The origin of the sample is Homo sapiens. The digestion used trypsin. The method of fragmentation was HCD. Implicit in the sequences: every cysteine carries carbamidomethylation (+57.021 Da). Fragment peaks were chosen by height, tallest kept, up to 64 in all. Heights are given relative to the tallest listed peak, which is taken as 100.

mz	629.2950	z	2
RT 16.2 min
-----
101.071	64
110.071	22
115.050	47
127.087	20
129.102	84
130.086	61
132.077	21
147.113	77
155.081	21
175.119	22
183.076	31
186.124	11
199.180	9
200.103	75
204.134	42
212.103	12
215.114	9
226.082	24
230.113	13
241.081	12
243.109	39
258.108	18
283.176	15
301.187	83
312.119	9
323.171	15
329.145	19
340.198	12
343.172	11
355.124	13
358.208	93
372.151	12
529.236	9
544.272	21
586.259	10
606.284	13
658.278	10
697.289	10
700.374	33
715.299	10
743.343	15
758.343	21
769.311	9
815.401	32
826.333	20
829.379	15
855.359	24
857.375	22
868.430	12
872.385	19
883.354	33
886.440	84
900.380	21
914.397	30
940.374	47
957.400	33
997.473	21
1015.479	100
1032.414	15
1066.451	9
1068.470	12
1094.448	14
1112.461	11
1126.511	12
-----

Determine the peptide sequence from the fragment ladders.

From precursor m/z 629.2950 and charge 2+, the neutral mass comes to 1256.575 Da.

Stepping through the y ions from the C-terminus, beginning from water plus a proton (19.018):
y1 147.113: +128.095 = K
y2 204.134: +57.021 = G
y3 301.187: +97.053 = P
y4 358.208: +57.021 = G
y? 544.272: +186.064 = maybe W, or A + D, or E + G; order not shown
y? 700.374: +156.102 = R
y? 815.401: +115.027 = D
y? 886.440: +71.039 = A
y? 1015.479: +129.039 = E
Remainder from the last y ion to MH+: 242.10 = maybe N + Q; order not shown

b ions read from the N-terminal end; the starting point is a proton (1.007):
b? 115.050: +114.043 = a mass that would fit N, or G + G
b? 243.109: +128.059 = Q
b? 372.151: +129.042 = E
b? 900.380: +528.229 = an unassigned stretch
b? 957.400: +57.020 = G
Last b -> MH+ - H2O (whole peptide): 282.17 = an unassigned stretch

Together the steps give (114.043 Da)QEADR(186.064 Da)GPGK, with each open stretch written as its mass.

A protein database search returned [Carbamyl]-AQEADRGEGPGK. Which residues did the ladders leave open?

114.043 = [Carbamyl]-A (calculated 114.043)
186.064 = GE (calculated 186.064)
The peptide's calculated mass is 1256.575 Da.

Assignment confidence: 0.99
Marked peaks:
101.071: immonium Q
115.050: b1
127.087: internal-GP-CO
129.102: y1-H2O
130.086: y1-NH3
147.113: y1
155.081: internal-GP
186.124: y2-H2O
204.134: y2
212.103: internal-GPG
215.114: a2
226.082: b2-NH3
230.113: internal-QE-CO
243.109: b2
258.108: internal-QE
283.176: y3-H2O
301.187: y3
329.145: internal-QEA
340.198: y4-H2O
343.172: internal-ADR
355.124: b3-NH3
358.208: y4
372.151: b3
544.272: y6
697.289: b6-NH3
700.374: y7
815.401: y8
868.430: y9-H2O
872.385: a8
883.354: b8-NH3
886.440: y9
900.380: b8
940.374: b9-NH3
957.400: b9
997.473: y10-H2O
1015.479: y10
1094.448: b11-NH3
1126.511: y11-NH3